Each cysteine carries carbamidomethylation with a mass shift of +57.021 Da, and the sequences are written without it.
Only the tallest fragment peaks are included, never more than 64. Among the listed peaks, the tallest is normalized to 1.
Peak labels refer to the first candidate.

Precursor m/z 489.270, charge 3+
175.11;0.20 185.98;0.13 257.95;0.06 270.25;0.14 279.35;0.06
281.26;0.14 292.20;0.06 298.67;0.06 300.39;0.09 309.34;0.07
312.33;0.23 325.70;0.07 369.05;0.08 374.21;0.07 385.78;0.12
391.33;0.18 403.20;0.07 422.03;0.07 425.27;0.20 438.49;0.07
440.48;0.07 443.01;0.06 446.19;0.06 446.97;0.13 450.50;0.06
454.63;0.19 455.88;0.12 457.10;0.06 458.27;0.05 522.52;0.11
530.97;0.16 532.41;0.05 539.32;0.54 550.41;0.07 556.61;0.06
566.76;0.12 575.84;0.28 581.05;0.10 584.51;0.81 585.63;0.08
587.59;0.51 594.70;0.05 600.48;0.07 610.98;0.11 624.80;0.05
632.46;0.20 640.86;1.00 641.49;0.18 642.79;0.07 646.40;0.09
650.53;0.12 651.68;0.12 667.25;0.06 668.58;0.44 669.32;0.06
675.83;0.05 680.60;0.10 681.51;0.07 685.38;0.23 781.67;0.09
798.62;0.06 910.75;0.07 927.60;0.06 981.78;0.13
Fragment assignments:
175.11 → y1 +R
312.33 → y2 +H
425.27 → y3 +L
539.32 → y4 +N
668.58 → y5 +E
584.51 → y9^2+
640.86 → y10^2+ +L
185.98 → b2 +GK
685.38 → b6
798.62 → b7 +I
927.60 → b8 +E
646.40 → b11^2+ +NLH
446.97 → y7-H2O^2+
281.26 → b3-H2O
Best match: GKLWAEIENLHR, 99%
Modifications: none; Molecular formula: C66H104N20O18; Calculated mass: 1464.7837 Da; Share of listed intensity explained: 46%; Neutral mass: 1464.788 Da

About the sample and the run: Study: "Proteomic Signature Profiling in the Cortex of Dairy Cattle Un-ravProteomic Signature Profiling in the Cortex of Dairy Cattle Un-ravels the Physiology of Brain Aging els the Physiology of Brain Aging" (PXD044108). Organism of origin: Bos taurus. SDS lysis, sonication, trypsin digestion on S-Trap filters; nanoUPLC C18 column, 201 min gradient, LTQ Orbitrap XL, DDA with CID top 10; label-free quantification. The sample: material: brain cortex; health: healthy; treatment: aged (16-24 years). Proteins were digested with trypsin. Frag. method: CID. Fragments were measured at unit resolution, so match them within 0.5 m/z.